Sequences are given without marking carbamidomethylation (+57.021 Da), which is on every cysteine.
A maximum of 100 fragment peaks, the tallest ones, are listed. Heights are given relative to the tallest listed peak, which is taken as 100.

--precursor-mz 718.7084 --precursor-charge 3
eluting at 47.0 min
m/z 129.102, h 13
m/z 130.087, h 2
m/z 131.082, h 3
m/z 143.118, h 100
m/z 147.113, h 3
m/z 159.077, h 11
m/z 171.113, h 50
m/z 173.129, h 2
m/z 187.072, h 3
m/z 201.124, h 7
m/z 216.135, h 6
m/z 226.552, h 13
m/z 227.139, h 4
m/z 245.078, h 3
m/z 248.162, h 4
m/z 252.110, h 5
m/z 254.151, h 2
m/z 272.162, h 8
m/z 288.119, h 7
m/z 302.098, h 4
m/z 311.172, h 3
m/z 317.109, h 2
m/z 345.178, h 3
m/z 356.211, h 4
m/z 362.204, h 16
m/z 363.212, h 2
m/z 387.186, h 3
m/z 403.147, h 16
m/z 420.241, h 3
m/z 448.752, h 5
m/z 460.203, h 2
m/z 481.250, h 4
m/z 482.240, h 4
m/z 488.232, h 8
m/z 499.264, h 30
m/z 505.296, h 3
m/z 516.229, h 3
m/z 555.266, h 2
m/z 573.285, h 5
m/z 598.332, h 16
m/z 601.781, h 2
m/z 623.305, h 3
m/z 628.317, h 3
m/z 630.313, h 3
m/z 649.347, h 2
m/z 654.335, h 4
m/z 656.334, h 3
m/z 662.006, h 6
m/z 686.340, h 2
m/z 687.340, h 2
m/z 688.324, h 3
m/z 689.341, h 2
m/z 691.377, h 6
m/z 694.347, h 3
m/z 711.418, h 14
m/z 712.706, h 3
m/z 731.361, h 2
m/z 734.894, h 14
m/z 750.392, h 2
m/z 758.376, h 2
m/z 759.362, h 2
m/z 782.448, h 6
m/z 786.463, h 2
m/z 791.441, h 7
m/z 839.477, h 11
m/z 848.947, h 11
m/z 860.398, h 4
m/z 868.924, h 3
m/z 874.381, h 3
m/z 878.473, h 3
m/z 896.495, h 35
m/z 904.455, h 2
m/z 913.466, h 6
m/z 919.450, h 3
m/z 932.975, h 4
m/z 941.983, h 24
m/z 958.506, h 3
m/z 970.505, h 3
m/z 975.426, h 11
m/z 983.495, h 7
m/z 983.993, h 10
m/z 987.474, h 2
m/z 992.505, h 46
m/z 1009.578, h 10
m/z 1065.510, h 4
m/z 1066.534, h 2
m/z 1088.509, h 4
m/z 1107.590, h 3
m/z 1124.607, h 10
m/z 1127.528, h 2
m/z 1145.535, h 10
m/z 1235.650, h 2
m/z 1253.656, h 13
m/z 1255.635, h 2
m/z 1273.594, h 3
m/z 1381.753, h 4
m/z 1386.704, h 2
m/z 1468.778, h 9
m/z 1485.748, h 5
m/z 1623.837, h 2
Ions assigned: [(147.113, "y1 +K"), (248.162, "y2 +T"), (362.204, "y3 +N"), (499.264, "y4 +H"), (598.332, "y5 +V"), (711.418, "y6 +L"), (356.211, "y6++"), (782.448, "y7 +A"), (839.477, "y8 +G"), (420.241, "y8++"), (896.495, "y9 +G"), (448.752, "y9++"), (1009.578, "y10 +L"), (505.296, "y10++"), (1124.607, "y11 +D"), (1253.656, "y12 +E"), (1381.753, "y13 +K"), (691.377, "y13++"), (1468.778, "y14 +S"), (734.894, "y14++"), (791.441, "y15++ +I"), (848.947, "y16++ +D"), (913.466, "y17++ +E"), (941.983, "y18++ +G"), (992.505, "y19++ +T"), (662.006, "y19+++"), (171.113, "b2 +AV"), (272.162, "b3 +T"), (686.340, "b7"), (1145.535, "b11"), (129.102, "y1-H2O"), (130.087, "y1-NH3"), (345.178, "y3-NH3"), (481.250, "y4-H2O"), (482.240, "y4-NH3"), (1107.590, "y11-NH3"), (1235.650, "y12-H2O"), (904.455, "y17-H2O++"), (932.975, "y18-H2O++"), (983.495, "y19-H2O++"), (983.993, "y19-NH3++"), (254.151, "b3-H2O"), (311.172, "b4-H2O"), (1127.528, "b11-H2O"), (143.118, "a2"), (712.706, "prec-H2O+++"), (131.082, "internal-TG-CO"), (159.077, "internal-TG"), (173.129, "internal-VT-CO"), (187.072, "internal-GE"), (201.124, "internal-VT"), (216.135, "internal-SK"), (245.078, "internal-ED"), (252.110, "internal-HN"), (288.119, "internal-TGE"), (302.098, "internal-GED"), (387.186, "internal-VTGE"), (403.147, "internal-TGED"), (460.203, "internal-SKED")]
Interpretation: AVTGEDISKEDLGGALVHNTK
Probability: 0.99
Also possible: none in contention
PTMs: none
Elemental formula: C91H152N26O34
Calculated mass: 2153.0964 Da
Share of listed intensity explained: 82%
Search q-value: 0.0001
Residues whose order the peaks leave open: A1-V2

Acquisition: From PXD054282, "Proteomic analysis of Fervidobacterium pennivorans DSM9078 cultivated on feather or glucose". The sample is from Fervidobacterium pennivorans DSM 9078. Protein cleavage by trypsin. Spectrometer: Orbitrap Exploris 480.